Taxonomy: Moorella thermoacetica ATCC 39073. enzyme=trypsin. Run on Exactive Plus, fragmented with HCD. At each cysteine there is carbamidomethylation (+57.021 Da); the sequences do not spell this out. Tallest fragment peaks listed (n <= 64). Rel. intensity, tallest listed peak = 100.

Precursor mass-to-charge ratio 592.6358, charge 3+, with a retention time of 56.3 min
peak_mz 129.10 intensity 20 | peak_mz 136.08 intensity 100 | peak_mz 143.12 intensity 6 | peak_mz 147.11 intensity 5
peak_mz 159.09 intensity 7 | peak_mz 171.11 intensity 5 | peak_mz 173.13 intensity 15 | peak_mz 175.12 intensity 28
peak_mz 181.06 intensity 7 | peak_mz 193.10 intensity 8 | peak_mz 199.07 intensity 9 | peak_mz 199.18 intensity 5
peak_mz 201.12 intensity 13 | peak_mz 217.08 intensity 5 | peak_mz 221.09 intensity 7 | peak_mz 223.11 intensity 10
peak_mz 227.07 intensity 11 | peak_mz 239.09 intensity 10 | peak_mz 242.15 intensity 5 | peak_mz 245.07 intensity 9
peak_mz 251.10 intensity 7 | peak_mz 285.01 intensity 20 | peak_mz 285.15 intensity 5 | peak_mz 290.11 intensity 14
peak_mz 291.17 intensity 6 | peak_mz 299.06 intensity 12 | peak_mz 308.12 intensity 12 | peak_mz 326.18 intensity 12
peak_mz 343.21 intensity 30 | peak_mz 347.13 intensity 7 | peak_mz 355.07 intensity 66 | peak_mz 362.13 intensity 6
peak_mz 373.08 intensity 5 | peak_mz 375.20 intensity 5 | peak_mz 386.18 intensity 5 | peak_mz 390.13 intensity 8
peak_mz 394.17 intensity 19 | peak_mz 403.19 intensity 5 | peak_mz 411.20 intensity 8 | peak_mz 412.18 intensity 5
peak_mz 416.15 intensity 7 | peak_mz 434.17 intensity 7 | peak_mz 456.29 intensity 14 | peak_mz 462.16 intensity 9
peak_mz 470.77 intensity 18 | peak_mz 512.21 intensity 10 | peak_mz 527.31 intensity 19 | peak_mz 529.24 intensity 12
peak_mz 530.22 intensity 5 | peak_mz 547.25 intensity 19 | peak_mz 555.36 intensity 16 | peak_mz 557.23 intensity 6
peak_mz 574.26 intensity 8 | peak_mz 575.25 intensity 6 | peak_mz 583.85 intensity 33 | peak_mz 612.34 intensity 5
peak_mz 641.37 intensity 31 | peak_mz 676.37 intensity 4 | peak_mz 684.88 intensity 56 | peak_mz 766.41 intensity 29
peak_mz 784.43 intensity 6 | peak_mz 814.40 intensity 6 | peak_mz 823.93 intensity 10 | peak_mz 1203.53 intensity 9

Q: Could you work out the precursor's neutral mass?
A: 1774.886 Da, obtained as 3 × (m/z − 1.00728).

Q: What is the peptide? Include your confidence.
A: EDYSDLIRNDVIPAR (99%)

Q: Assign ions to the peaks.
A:
mz,ion
136.08,Imm-Y
175.12,y1
217.08,a2
223.11,internal-YS-CO
227.07,b2-H2O
245.07,b2
251.10,internal-YS
326.18,y3-NH3
343.21,y3
386.18,internal-RND
390.13,b3-H2O
456.29,y4
470.77,y8++
527.31,y9++
555.36,y5
583.85,y10++
641.37,y11++
676.37,y12-NH3++
684.88,y12++
766.41,y13++
784.43,y7
823.93,y14++
1203.53,b10-H2O

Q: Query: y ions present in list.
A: y1, y3, y4, y5, y7, y8, y9, y10, y11, y12, y13 and y14.

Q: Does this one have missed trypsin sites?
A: 1, after R8.

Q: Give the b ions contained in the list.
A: b2.

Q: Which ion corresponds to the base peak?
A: m/z 136.08 corresponds to Imm-Y, i.e. the immonium ion of tyrosine.